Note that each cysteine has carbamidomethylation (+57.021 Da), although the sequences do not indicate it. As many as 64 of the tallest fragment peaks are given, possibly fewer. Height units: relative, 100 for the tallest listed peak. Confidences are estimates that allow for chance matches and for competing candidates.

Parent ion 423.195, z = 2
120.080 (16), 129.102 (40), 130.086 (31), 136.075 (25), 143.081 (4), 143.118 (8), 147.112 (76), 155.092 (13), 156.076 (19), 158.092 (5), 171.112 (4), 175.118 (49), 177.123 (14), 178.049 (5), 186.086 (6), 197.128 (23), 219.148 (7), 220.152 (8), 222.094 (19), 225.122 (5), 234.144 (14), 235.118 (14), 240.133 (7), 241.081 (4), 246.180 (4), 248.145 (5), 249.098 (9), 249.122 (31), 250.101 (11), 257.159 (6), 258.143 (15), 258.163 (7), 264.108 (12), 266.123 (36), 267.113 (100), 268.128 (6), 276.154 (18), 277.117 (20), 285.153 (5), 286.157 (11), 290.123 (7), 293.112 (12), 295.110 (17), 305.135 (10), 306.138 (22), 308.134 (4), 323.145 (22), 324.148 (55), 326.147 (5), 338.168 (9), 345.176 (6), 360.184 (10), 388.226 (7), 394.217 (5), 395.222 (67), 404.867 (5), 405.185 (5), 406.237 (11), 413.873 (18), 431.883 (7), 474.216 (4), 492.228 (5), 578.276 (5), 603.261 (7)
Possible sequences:
1. (pyro)-QLEEESK, 98%
Calculated mass: 844.3814 Da | Bond coverage: 4 of 6 | Residues whose order the peaks leave open: Q1-L2
Fragment annotation: y1 = 147.112, y2 = 234.144, y4 = 492.228, b2 = 225.122, y1-H2O = 129.102, y1-NH3 = 130.086, y3-H2O = 345.176, y4-H2O = 474.216, y5-H2O = 603.261, a2 = 197.128

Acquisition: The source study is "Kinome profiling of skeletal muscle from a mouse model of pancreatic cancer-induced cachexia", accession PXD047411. Sampled organism(s): Mus musculus. The study examines how pancreatic cancer-induced cachexia changes the active kinome of skeletal muscle. Mice received orthotopic pancreatic cancer cells or a sham surgery. Quadriceps muscle was collected when tumour-bearing mice showed cachexia and was profiled by kinase inhibitor bead enrichment and LC-MS/MS. Sample details: strain: C57BL/6J; material: quadriceps muscle; extract: multiplexed kinase inhibitor bead enrichment. The protein sample was treated with trypsin for digestion. Recorded with HCD fragmentation (instrument: Q Exactive HF).